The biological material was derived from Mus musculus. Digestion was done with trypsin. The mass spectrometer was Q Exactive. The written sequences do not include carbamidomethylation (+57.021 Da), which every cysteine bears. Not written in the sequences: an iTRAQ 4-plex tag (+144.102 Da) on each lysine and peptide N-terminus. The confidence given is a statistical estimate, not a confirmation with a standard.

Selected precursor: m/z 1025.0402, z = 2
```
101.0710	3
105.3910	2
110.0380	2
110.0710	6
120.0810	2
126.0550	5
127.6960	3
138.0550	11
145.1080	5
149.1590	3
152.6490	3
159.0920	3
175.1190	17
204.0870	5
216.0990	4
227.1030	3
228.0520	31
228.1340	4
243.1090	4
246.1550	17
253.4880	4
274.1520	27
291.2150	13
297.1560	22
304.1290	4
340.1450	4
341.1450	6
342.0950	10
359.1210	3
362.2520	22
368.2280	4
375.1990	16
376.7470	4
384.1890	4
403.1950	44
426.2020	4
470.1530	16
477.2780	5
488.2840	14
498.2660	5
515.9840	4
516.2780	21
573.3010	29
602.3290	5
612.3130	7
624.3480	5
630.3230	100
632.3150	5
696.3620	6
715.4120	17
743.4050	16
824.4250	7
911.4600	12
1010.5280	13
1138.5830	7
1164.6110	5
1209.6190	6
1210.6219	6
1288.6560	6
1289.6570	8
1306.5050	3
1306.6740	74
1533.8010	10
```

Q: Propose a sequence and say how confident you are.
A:
  EELGGIPAQVSGASFSSLR | near certain, 99%

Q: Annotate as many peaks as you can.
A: 630.3230 (b_5), 1306.6740 (y_13), 403.1950 (b_2), 573.3010 (b_4), 274.1520 (b_1), 297.1560 (PAQ internal), 516.2780 (b_3), 246.1550 (a_1), 715.4120 (a_6), 175.1190 (y_1), 375.1990 (a_2), 743.4050 (b_6), 488.2840 (a_3), 1010.5280 (y_10), 911.4600 (y_9), 1533.8010 (y_16), 1289.6570 (y_13-NH3), 824.4250 (y_8), 1138.5830 (y_11), 612.3130 (b_5-H2O), 1210.6219 (y_12 isotope), 1288.6560 (y_13-H2O), 696.3620 (y_6), 1209.6190 (y_12), 602.3290 (a_5), 145.1080 (cleaved tag), 498.2660 (b_3-H2O), 228.1340 (QV internal), 216.0990 (SGA internal), 101.0710 (immonium Q), 120.0810 (immonium F)

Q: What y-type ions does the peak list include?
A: y1, y6, y8, y9, y10, y11, y12, y13 and y16.

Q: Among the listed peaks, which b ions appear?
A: b1, b2, b3, b4, b5 and b6.